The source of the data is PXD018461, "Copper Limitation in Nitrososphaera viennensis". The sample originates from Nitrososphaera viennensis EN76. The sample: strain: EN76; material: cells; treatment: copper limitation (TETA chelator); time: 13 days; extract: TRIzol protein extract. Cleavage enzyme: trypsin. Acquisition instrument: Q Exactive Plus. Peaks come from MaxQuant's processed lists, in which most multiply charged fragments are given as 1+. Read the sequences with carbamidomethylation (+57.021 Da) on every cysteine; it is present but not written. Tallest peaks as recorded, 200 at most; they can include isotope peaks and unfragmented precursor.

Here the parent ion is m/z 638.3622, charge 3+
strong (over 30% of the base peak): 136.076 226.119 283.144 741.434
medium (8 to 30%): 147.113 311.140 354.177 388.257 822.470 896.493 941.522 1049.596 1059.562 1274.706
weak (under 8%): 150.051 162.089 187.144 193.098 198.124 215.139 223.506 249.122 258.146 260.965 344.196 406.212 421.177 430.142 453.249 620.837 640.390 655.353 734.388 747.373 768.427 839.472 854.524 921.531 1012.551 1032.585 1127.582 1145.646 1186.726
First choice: [+43.0058]-VLRNELAGYITSHLRK (confidence 0.80)
Measured neutral mass: 1912.065 Da
Peaks accounted for: 147.113 = y1, 640.390 = y5, 741.434 = y6, 854.524 = y7, 1145.646 = y10, 655.353 = b5, 768.427 = b6, 839.472 = b7, 896.493 = b8, 1059.562 = b9, 198.124 = b3-NH3++, 187.144 = int. IT-CO, 215.139 = int. IT, 136.076 = Imm-Y